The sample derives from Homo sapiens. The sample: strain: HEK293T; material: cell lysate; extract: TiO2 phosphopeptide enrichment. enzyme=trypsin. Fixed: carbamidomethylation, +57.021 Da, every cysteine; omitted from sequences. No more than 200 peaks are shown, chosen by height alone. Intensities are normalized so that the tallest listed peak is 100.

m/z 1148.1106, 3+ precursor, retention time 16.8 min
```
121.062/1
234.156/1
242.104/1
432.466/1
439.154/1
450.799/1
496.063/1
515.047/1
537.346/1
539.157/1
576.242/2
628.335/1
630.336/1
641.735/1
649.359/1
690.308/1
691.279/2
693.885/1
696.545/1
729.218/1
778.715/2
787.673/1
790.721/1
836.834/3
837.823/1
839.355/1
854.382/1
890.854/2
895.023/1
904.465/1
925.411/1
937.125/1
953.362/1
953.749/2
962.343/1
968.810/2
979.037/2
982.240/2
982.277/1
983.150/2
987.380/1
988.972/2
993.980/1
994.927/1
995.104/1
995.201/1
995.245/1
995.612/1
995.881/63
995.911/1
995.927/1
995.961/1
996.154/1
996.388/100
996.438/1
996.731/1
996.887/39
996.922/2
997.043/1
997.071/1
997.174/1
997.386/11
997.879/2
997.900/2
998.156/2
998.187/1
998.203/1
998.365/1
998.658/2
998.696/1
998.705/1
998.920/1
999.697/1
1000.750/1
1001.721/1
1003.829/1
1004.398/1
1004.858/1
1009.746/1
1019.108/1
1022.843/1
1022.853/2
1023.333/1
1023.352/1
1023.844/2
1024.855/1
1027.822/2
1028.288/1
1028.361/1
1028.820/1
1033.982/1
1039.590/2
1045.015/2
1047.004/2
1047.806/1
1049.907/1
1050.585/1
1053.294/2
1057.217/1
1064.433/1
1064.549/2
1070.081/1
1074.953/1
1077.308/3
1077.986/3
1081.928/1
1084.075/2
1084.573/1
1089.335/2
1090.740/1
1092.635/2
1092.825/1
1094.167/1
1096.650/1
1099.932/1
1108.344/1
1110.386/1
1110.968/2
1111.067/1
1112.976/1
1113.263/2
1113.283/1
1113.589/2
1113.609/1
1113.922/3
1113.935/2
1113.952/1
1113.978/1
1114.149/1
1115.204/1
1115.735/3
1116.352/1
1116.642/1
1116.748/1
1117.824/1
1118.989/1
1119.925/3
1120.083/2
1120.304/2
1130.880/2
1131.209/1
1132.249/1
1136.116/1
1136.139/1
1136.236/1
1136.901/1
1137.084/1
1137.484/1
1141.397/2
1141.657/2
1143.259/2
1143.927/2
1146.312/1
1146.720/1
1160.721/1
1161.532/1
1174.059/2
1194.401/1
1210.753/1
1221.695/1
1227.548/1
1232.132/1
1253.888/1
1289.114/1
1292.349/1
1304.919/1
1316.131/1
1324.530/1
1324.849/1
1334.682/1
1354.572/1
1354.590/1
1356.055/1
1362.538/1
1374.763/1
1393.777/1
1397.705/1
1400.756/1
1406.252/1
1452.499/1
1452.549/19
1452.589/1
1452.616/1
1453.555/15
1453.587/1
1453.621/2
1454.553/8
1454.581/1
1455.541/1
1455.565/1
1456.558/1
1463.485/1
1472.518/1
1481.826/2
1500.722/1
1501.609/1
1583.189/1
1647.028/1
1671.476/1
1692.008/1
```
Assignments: no ion series assigned
Candidate: no peptide assigned